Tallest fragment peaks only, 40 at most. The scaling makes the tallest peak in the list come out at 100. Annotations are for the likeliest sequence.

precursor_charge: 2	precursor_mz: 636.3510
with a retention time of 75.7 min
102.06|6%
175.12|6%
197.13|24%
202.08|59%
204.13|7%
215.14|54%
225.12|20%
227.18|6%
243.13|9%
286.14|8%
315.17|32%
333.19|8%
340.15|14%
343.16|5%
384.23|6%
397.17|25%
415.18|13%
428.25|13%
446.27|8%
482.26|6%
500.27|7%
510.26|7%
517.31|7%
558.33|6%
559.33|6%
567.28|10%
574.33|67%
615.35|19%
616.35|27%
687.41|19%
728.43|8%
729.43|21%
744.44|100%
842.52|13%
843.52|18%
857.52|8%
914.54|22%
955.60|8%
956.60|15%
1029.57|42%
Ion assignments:
744.44	y8
574.33	y6
215.14	a2
1029.57	y11
397.17	b4-H2O
914.54	y10
225.12	b2-H2O
687.41	y7
340.15	b3-H2O
415.18	b4
567.28	b6-H2O
243.13	b2
857.52	y9
286.14	internal IDG
333.19	y3
446.27	y4
510.26	b5-H2O
517.31	y5
175.12	y1
102.06	a1
343.16	internal DGLG
Best match: EIDGLGIGALASR (confidence 99%)
PTMs: none; Elemental formula: C54H94N16O19; Calculated monoisotopic mass: 1270.6881 Da; Precursor error: -0.5 ppm; Intensity explained: 60%; Bond coverage: 10 of 12; Observed mass: 1270.687 Da
Looks chimeric with: SNILLIGPTGVGK [z=2] - b2 202.08, y2 204.13, b3 315.17, b4 428.25, y6 558.33, y7 615.35, y8 728.43

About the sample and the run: Species: Methylocystis hydrogenophila. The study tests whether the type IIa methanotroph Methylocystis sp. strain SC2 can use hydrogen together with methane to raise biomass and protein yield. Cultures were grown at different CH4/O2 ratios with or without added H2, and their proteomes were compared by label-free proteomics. Sample details: strain: SC2; material: cells. Digestion was done with trypsin. Acquisition instrument: Q Exactive.